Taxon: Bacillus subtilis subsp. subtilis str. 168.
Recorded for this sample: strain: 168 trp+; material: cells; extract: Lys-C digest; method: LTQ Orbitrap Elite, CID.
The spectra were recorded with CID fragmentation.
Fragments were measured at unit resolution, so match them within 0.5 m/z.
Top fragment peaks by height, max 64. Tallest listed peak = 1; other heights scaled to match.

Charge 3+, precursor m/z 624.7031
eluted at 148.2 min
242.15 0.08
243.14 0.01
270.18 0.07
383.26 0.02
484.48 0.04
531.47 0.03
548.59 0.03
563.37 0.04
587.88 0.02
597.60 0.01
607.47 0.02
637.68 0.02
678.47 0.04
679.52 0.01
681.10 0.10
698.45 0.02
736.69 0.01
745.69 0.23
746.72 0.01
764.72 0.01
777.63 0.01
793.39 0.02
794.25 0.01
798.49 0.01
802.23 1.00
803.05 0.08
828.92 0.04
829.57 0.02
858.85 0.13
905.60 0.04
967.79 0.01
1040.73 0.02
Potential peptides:
  (+57.02)-VLLESVLRQVDGFVIK (fairly high, 85%)
  another sequence or form (very low, 15%)
Modifications: carbamidomethylation on the N-terminus
Elemental formula: C86H146N22O24
Theoretical neutral mass: 1871.0880 Da
Error: -0.3 ppm
Intensity explained: 86%
Bond coverage: 10 of 15
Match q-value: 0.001
From protein: Aconitate hydratase A (citB, P09339)
Position in protein: 51-66
Protein's organism: Bacillus subtilis
Neutral mass: 1871.087 Da
Ions assigned:
242.15 0.08 <a2+ or y2-H2O+>
243.14 0.01 <none>
270.18 0.07 <b2+>
383.26 0.02 <b3+>
484.48 0.04 <b8++>
531.47 0.03 <y9++>
548.59 0.03 <b9++>
563.37 0.04 <y5+>
587.88 0.02 <y10++>
597.60 0.01 <none>
607.47 0.02 <none>
637.68 0.02 <none>
678.47 0.04 <y6+>
679.52 0.01 <y6+ isotope>
681.10 0.10 <y12++>
698.45 0.02 <b6+>
736.69 0.01 <none>
745.69 0.23 <y13++>
746.72 0.01 <none>
764.72 0.01 <none>
777.63 0.01 <none>
793.39 0.02 <none>
794.25 0.01 <none>
798.49 0.01 <none>
802.23 1.00 <y14++>
803.05 0.08 <none>
828.92 0.04 <none>
829.57 0.02 <none>
858.85 0.13 <y15++>
905.60 0.04 <y8+>
967.79 0.01 <none>
1040.73 0.02 <none>